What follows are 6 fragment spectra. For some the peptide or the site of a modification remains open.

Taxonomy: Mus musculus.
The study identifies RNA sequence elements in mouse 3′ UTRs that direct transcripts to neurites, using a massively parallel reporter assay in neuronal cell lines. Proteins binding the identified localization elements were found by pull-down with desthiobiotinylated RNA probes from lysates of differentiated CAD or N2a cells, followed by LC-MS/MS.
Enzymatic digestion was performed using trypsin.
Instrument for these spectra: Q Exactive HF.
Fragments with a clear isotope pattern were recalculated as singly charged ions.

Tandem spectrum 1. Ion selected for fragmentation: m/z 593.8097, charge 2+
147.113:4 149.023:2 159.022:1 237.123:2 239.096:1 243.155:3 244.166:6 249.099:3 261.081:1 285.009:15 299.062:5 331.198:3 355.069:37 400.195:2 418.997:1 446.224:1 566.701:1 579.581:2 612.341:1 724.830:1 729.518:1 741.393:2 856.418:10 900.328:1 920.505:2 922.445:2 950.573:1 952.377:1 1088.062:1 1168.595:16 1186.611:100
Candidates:
#1 RAGDVLEDSPK 0.90
Peak annotations:
ion	m/z
y1	147.113
y2	244.166
y3	331.198
y4	446.224
b4	400.195
b6	612.341
b7	741.393
b8	856.418
p	1186.611

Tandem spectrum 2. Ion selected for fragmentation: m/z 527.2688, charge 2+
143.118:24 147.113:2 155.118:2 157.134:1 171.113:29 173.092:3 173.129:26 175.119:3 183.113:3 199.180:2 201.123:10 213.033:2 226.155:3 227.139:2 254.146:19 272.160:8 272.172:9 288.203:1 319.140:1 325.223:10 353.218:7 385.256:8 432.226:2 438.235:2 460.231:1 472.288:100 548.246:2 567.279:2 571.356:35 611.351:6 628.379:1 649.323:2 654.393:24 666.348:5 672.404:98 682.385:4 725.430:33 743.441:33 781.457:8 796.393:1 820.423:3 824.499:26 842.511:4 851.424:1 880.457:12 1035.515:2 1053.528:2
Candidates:
#1 FM(ox)MRSPIR 0.50
#2 FMM(ox)RSPIR 0.50
Too few site-determining ions to place the modification firmly.
Peak annotations (first sequence):
ion	m/z
y1	175.119
y2	288.203
y3	385.256
y4	472.288
p	1053.528

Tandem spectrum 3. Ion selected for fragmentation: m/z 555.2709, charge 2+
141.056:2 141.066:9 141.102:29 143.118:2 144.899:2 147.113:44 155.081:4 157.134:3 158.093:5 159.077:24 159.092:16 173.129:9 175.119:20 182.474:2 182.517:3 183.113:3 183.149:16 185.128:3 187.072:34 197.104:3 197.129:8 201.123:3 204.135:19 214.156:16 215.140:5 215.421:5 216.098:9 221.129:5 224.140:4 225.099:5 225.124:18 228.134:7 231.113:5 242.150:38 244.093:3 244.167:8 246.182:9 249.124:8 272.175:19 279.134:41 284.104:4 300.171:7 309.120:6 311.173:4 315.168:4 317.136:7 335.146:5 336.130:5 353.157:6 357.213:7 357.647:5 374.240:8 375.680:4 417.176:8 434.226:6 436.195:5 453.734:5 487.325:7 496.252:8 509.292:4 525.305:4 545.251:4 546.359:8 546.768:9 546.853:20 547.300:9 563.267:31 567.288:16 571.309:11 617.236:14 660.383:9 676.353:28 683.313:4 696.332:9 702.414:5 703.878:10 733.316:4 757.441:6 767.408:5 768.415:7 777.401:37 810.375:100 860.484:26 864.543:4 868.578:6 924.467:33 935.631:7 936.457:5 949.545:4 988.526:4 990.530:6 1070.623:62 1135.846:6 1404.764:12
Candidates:
#1 IWNEAASYR 0.98
Peak annotations:
ion	m/z
y1	175.119
y4	496.252
y5	567.288
y6	696.332
y7	810.375
b2	300.171
y1-NH3	158.093
a2	272.175
imm. W	159.092

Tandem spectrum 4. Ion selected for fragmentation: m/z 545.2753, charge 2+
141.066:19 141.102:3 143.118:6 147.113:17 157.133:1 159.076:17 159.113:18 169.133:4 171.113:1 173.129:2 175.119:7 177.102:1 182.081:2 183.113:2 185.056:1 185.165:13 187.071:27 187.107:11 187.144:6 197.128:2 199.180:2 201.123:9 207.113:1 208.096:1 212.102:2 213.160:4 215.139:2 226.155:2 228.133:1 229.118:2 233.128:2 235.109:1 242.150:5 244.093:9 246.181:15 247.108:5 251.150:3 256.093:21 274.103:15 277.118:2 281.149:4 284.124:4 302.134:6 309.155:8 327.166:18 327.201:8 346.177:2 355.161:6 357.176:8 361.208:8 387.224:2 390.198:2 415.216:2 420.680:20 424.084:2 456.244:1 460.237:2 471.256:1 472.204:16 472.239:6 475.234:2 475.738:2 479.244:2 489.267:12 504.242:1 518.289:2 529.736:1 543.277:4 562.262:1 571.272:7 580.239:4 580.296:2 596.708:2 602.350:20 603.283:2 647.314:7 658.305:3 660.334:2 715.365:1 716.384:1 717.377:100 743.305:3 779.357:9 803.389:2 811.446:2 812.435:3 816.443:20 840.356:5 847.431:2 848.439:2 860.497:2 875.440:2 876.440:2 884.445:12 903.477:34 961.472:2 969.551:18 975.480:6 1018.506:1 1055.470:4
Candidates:
#1 ADSVDIQDVK 0.99
Peak annotations:
ion	m/z
y1	147.113
y2	246.181
y3	361.208
y4	489.267
y5	602.350
y6	717.377
y7	816.443
y8	903.477
y9	1018.506
b2	187.071
b3	274.103
y4-H2O	471.256
y4-NH3	472.239
b3-H2O	256.093
b4-H2O	355.161
a2	159.076
int SV-CO	159.113
int SV	187.107
int DI-CO	201.123
int DI	229.118
int IQ	242.150
int QD	244.093
int DSV-H2O	284.124
int DSV	302.134
int DIQ	357.176
int SVDI	415.216
int VDIQ	456.244
int DIQD	472.204

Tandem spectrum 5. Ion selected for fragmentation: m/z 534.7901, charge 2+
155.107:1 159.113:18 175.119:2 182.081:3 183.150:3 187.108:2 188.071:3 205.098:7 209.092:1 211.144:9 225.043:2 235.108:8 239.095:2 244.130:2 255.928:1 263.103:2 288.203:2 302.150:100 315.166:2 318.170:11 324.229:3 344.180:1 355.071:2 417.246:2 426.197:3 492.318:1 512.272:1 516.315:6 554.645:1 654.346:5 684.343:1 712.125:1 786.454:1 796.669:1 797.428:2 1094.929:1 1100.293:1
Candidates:
#1 (ac)-MKIGREHR 0.90
Peak annotations:
ion	m/z
y1	175.119
y5	654.346
b2	302.150

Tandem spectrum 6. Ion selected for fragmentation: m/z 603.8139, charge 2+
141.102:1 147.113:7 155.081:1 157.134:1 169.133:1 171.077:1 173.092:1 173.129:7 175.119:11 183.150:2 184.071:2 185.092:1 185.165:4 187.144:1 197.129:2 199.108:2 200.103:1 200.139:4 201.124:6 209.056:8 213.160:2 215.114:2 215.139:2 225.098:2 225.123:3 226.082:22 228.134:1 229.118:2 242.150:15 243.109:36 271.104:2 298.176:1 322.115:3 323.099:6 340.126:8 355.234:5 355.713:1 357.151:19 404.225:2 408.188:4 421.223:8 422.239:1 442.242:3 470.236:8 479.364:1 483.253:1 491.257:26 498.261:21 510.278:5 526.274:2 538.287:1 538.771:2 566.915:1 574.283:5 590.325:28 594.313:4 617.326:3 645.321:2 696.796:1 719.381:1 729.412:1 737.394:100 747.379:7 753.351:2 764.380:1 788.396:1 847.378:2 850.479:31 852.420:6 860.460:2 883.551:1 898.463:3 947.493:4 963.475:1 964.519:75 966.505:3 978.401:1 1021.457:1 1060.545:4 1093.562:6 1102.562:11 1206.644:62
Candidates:
#1 NQNIFVSQTR 0.99
Peak annotations:
ion	m/z
y1	175.119
y3	404.225
y4	491.257
y5	590.325
y6	737.394
y7	850.479
y8	964.519
b2	243.109
b3	357.151
b4	470.236
y6-H2O	719.381
y8-NH3	947.493
b2-H2O	225.098
b2-NH3	226.082
b3-NH3	340.126
a2	215.114
a4	442.242
int NI-CO	200.139
int NI	228.134